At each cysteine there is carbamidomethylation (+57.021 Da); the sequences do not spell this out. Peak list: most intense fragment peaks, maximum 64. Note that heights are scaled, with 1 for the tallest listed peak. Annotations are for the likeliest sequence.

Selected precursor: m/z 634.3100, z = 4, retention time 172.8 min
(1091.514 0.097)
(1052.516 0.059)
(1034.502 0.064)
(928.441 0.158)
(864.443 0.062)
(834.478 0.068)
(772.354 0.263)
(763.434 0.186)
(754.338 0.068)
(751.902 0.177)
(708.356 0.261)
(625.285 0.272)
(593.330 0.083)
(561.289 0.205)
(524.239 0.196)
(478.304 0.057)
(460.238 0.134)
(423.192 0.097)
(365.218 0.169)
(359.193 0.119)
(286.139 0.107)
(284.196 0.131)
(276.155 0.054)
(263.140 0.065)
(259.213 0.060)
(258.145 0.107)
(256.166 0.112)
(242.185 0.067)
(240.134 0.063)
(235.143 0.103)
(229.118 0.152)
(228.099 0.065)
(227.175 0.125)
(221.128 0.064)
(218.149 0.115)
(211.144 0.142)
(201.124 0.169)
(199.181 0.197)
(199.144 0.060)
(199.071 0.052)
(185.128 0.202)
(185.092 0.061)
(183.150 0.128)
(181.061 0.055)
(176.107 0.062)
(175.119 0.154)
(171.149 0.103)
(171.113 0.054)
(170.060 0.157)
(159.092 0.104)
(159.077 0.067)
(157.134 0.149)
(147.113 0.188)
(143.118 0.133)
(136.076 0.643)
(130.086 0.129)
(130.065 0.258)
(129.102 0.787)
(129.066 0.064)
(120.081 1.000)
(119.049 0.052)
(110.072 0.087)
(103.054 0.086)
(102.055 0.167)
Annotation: Imm-E at 102.055, Imm-F at 120.081, y1-18 at 129.102, y1-17 at 130.086, Imm-Y at 136.076, y1 at 147.113, Imm-W at 159.092, b2 at 242.185, y2-18 at 258.145, y2 at 276.155, y3-64 at 359.193, y3 at 423.192, y4-64 at 460.238, y4 at 524.239, y5-64 at 561.289, y5 at 625.285, y6-64 at 708.356, y6-18 at 754.338, y6 at 772.354, y8-64 at 864.443, b10 at 1091.514
Assignment: IKWGDAGAEYVVESTGVFTTM[+15.9949]EK
Chance of being right: 90%
Modifications: oxidation on M21
Mass error: +2.5 ppm
Share of listed intensity explained: 52%
Cleavages seen: 8 of 22
From protein: Glyceraldehyde-3-phosphate dehydrogenase (GAPDH, P04406)
Location: 85-107
Order not shown by the fragments: I1-K2, W3-Y10, V11-V17

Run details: The sample was taken from Homo sapiens. The peptides come from proteins digested with trypsin. Fragmented by HCD.